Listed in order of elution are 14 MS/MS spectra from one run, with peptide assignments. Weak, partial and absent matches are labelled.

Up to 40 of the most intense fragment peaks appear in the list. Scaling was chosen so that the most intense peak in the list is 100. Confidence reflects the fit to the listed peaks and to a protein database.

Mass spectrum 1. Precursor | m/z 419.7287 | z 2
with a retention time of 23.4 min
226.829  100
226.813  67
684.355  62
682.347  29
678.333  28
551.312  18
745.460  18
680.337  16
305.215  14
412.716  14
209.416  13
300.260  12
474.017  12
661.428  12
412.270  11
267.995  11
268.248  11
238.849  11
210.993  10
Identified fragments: none
Best match: unknown

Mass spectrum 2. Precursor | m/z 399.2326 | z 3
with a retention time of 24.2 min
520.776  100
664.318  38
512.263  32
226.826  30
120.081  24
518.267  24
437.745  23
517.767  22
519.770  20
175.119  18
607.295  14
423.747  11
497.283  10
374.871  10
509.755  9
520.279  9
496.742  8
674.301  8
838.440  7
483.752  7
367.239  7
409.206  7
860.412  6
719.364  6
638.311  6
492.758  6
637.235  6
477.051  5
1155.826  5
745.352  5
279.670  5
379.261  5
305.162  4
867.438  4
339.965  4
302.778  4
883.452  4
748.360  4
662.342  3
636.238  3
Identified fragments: none
Best match: no confident match

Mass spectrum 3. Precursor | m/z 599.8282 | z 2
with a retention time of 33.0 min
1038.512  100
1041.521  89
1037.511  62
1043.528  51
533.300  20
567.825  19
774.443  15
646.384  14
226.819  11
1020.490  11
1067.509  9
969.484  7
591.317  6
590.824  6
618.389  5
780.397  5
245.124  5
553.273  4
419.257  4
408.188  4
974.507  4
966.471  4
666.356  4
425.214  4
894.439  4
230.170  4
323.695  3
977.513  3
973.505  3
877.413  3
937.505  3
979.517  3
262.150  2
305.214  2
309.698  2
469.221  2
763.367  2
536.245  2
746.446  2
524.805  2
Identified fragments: 262.150 [y2 +SR], 425.214 [y3 +Y], 553.273 [y4 +Q], 666.356 [y5 +I], 780.397 [y6 +N], 419.257 [b1 +(tmtpro)-N], 533.300 [b2 +N], 646.384 [b3 +I], 774.443 [b4 +Q], 937.505 [b5 +Y], 245.124 [y2-NH3], 408.188 [y3-NH3], 536.245 [y4-NH3], 763.367 [y6-NH3], 618.389 [a3], 746.446 [a4], 590.824 [precursor-H2O++], 591.317 [precursor-NH3++], 305.214 [cleaved tag]
Best match: (tmtpro)-NNIQYSR - tentative, 55%; (tmtpro)-NNLQYSR - doubtful, 35%

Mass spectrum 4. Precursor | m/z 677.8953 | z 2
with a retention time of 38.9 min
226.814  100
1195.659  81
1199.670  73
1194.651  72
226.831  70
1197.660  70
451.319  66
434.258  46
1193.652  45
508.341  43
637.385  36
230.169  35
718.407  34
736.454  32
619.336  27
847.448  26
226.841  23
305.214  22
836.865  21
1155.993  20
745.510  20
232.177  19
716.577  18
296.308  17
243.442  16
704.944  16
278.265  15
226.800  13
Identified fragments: 451.319 [y1 +K(tmtpro)], 508.341 [y2 +G], 637.385 [y3 +E], 736.454 [y4 +V], 619.336 [b3 +(tmtpro)-QGE], 718.407 [b4 +V], 847.448 [b5 +E], 305.214 [cleaved tag]
Best match: (tmtpro)-QGEVEGK(tmtpro) - leaning, 70%; other - doubtful, 30%

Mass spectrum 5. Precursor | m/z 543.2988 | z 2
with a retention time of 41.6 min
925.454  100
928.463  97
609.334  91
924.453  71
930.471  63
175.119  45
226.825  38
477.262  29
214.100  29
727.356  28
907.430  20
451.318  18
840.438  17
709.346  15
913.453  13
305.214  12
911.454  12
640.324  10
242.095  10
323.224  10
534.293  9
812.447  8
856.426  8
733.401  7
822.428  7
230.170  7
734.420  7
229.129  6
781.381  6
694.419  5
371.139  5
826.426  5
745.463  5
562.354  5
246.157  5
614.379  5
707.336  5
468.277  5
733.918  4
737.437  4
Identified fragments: 175.119 [y1 +R], 246.157 [y2 +A], 609.334 [y5 +YSL], 477.262 [b2 +(tmtpro)-GD], 640.324 [b3 +Y], 727.356 [b4 +S], 840.438 [b5 +L], 229.129 [y2-NH3], 707.336 [y6-NH3], 709.346 [b4-H2O], 822.428 [b5-H2O], 812.447 [a5], 534.293 [precursor-H2O++], 305.214 [cleaved tag]
Best match: (tmtpro)-GDYSLAR - leaning, 75%; other - doubtful, 25%

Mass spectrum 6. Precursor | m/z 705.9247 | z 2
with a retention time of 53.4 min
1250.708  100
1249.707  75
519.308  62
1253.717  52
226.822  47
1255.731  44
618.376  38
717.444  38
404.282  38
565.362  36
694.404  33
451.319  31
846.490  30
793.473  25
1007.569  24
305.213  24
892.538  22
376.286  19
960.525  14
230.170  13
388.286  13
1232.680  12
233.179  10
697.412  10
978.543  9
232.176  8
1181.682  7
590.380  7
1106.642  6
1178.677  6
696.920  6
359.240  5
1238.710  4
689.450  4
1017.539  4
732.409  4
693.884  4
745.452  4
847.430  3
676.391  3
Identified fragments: 451.319 [y1 +K(tmtpro)], 565.362 [y2 +N], 694.404 [y3 +E], 793.473 [y4 +V], 892.538 [y5 +V], 1007.569 [y6 +D], 404.282 [b1 +(tmtpro)-V], 519.308 [b2 +D], 618.376 [b3 +V], 717.444 [b4 +V], 846.490 [b5 +E], 960.525 [b6 +N], 676.391 [y3-H2O], 376.286 [a1], 590.380 [a3], 689.450 [a4], 696.920 [precursor-H2O++], 697.412 [precursor-NH3++], 305.213 [cleaved tag]
Best match: (tmtpro)-VDVVENK(tmtpro) - fairly confident, 95%
Calculated monoisotopic mass: 1409.8375 Da

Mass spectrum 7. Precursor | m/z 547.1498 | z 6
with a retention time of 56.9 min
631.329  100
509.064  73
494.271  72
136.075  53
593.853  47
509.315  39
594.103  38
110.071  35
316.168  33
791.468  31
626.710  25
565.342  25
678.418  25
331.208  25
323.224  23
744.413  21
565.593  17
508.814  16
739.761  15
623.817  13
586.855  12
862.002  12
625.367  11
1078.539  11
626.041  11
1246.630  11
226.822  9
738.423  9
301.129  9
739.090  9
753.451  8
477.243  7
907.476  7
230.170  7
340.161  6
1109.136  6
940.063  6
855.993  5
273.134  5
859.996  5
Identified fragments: none
Best match: unassigned

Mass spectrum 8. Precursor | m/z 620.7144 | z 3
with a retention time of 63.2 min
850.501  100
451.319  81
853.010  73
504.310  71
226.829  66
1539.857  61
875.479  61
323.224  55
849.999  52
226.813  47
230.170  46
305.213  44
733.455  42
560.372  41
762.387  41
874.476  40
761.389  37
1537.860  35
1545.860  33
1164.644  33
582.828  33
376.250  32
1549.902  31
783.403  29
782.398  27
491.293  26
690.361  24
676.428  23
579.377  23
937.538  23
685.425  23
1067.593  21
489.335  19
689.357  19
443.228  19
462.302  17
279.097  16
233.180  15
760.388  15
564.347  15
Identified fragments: 451.319 [y1 +K(tmtpro)], 579.377 [y2 +Q], 676.428 [y3 +P], 733.455 [y4 +G], 937.538 [y6 +GF], 685.425 [y7++ +K(tmtpro)], 491.293 [b1 +(tmtpro)-W], 462.302 [b2++ +K(tmtpro)], 564.347 [b4++ +GF], 305.213 [cleaved tag]
Best match: (tmtpro)-WK(tmtpro)GFGPQK(tmtpro) - fairly confident, 95%
Calculated monoisotopic mass: 1859.1239 Da

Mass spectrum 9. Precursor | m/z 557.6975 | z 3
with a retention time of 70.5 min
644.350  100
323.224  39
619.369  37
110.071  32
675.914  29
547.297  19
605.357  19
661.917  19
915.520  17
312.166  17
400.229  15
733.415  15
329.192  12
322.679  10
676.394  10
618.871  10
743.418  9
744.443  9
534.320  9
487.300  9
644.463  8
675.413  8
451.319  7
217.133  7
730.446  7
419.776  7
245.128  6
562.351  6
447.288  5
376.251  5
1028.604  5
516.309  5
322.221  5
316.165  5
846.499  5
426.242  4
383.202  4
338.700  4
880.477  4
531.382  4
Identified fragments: 451.319 [y1 +K(tmtpro)], 531.382 [b2 +(tmtpro)-LI], 644.463 [b3 +L], 419.776 [b5++ +HG], 562.351 [y8-NH3++], 110.071 [immonium H]
Best match: (tmtpro)-LILHGLTPAK(tmtpro) - doubtful, 30%; other - leaning, 70%

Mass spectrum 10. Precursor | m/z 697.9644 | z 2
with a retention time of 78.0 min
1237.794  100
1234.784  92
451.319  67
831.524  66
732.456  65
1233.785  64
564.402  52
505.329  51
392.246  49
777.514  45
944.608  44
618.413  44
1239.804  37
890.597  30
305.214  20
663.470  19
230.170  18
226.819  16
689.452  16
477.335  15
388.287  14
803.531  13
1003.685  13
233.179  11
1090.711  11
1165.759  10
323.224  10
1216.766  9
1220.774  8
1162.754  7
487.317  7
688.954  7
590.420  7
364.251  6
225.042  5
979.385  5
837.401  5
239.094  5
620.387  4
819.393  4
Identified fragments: 451.319 [y1 +K(tmtpro)], 564.402 [y2 +L], 663.470 [y3 +V], 777.514 [y4 +N], 890.597 [y5 +I], 1003.685 [y6 +I], 392.246 [b1 +(tmtpro)-S], 505.329 [b2 +I], 618.413 [b3 +I], 732.456 [b4 +N], 831.524 [b5 +V], 944.608 [b6 +L], 487.317 [b2-H2O], 364.251 [a1], 477.335 [a2], 590.420 [a3], 803.531 [a5], 688.954 [precursor-H2O++], 689.452 [precursor-NH3++], 305.214 [cleaved tag]
Best match: (tmtpro)-SIINVLK(tmtpro) - fairly confident, 90%
Calculated monoisotopic mass: 1393.9154 Da

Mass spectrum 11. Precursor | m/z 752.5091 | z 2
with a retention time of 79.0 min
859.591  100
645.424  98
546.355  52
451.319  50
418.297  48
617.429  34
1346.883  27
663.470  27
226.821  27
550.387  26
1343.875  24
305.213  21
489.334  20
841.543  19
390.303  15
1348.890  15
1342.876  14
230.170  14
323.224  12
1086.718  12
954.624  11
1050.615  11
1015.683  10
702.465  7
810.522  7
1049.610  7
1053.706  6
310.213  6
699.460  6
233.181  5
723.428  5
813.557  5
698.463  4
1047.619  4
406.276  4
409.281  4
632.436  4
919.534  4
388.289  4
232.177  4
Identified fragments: 451.319 [y1 +K(tmtpro)], 550.387 [y2 +V], 663.470 [y3 +I], 859.591 [y5 +PV], 1015.683 [y7 +GV], 1086.718 [y8 +A], 418.297 [b1 +(tmtpro)-L], 489.334 [b2 +A], 546.355 [b3 +G], 645.424 [b4 +V], 841.543 [b6 +PV], 954.624 [b7 +I], 1053.706 [b8 +V], 390.303 [a1], 617.429 [a4], 310.213 [int. PVI], 409.281 [int. VPVI], 305.213 [cleaved tag]
Best match: (tmtpro)-LAGVPVIVK(tmtpro) - leaning, 65%; (tmtpro)-IAGVPVIVK(tmtpro) - doubtful, 35%

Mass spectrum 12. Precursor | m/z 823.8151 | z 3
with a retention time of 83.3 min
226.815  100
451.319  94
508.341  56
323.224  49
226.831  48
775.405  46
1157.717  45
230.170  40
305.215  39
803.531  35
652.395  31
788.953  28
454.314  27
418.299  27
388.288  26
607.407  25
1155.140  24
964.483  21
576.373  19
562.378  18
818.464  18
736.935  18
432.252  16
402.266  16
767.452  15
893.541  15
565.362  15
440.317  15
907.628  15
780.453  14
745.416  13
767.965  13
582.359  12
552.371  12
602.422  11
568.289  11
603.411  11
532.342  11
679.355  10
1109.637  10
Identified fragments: 451.319 [y1 +K(tmtpro)], 565.362 [y2 +N], 652.395 [y3 +S], 780.453 [y4 +Q], 893.541 [y5 +L], 907.628 [b3 +(tmtpro)-K(tmtpro)GL], 454.314 [b3++], 576.373 [b5++ +PF], 788.953 [b8++ +YFD], 305.215 [cleaved tag]
Best match: (tmtpro)-K(tmtpro)GLPFYFDLQSNK(tmtpro) - fairly confident, 95%
Calculated monoisotopic mass: 2468.4249 Da

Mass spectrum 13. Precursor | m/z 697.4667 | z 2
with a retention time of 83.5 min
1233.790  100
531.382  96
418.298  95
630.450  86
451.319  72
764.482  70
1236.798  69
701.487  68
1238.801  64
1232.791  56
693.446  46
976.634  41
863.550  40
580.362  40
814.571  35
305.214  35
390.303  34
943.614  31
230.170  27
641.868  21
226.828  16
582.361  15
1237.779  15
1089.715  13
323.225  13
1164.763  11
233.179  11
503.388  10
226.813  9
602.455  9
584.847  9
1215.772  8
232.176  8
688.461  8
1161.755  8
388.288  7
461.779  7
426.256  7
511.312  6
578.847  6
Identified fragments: 451.319 [y1 +K(tmtpro)], 580.362 [y2 +E], 693.446 [y3 +L], 764.482 [y4 +A], 863.550 [y5 +V], 976.634 [y6 +L], 418.298 [b1 +(tmtpro)-L], 531.382 [b2 +L], 630.450 [b3 +V], 701.487 [b4 +A], 814.571 [b5 +L], 943.614 [b6 +E], 390.303 [a1], 503.388 [a2], 602.455 [a3], 688.461 [precursor-H2O++], 305.214 [cleaved tag]
Best match: (tmtpro)-LLVALEK(tmtpro) - fairly confident, 95%
Calculated monoisotopic mass: 1392.9201 Da

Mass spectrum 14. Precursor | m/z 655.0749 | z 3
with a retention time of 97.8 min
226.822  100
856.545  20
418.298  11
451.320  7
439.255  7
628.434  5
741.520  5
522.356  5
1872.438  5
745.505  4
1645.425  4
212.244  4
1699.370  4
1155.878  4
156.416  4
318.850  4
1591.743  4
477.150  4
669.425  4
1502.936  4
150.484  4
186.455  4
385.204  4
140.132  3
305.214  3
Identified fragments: 451.320 [y1 +K(tmtpro)], 522.356 [y2 +A], 669.425 [y3 +F], 418.298 [b1 +(tmtpro)-L], 628.434 [b3 +PL], 741.520 [b4 +L], 856.545 [b5 +D], 439.255 [int. PLLD], 305.214 [cleaved tag]
Best match: (tmtpro)-LPLLDPLLDFAK(tmtpro) - confident, 98%
Calculated monoisotopic mass: 1962.2051 Da

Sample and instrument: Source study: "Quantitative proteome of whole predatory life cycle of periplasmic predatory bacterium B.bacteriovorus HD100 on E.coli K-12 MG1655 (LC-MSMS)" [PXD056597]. The sample is from Bdellovibrio bacteriovorus HD100. Conditions of this sample: strain: HD100 and K-12 MG1655; material: cell pellet; genotype: wild type; medium: Ca/HEPES buffer. Peptides were generated by digestion with trypsin. Instrument for these spectra: Orbitrap Fusion Lumos.